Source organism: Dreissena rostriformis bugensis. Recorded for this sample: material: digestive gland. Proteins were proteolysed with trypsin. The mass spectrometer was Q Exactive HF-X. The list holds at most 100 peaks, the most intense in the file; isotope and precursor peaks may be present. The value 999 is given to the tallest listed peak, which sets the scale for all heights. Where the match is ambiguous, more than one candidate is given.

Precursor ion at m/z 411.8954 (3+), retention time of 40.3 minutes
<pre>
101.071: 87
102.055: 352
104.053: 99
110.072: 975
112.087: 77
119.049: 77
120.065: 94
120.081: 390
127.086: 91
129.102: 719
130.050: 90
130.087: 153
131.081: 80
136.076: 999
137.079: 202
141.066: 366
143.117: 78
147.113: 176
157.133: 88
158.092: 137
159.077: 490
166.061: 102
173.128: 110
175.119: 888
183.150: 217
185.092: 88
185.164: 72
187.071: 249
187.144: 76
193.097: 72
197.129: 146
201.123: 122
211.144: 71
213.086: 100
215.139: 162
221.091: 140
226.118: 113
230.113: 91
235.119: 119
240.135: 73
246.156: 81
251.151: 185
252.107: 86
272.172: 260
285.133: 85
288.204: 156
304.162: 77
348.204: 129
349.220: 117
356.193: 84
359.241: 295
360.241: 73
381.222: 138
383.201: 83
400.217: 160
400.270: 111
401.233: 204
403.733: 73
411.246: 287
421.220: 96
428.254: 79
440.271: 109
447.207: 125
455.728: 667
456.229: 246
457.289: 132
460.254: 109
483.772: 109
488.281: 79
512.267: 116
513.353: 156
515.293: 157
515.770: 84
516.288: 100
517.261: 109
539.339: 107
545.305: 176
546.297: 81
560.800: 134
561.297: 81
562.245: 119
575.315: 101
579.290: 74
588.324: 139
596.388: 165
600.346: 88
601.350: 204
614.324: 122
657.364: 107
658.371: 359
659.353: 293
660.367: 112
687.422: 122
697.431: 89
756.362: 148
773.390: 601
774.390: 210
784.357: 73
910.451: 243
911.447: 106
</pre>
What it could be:
* IPLHNNGEAIR - 0.99
Modifications: none
Calculated mass: 1232.6626 Da
Precursor mass error: +1.5 ppm
Cleavages seen: 10 of 10
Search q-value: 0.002
From protein: NADH dehydrogenase [ubiquinone] 1 alpha subcomplex subunit 9, mitochondrial (DPMN_015307, A0A9D4N7I3)
Location: 235-245
Observed mass: 1232.664 Da
Termini: one end was not made by the enzyme
Residues the ladder does not order: none
Fragment matches:
m/z 102.055: immonium E
m/z 110.072: immonium H
m/z 112.087: immonium R-NH3
m/z 158.092: y1-NH3
m/z 175.119: y1
m/z 183.150: a2
m/z 211.144: b2
m/z 288.204: y2
m/z 348.204: PLH internal
m/z 359.241: y3
m/z 360.241: y3 M+1
m/z 455.728: y8 2+
m/z 456.229: y8 2+ M+1
m/z 488.281: y4
m/z 512.267: y9 2+
m/z 545.305: y5
m/z 560.800: y10 2+
m/z 561.297: y10 2+ M+1
m/z 659.353: y6
m/z 756.362: y7-NH3
m/z 773.390: y7
m/z 774.390: y7 M+1
m/z 910.451: y8
m/z 911.447: y8 M+1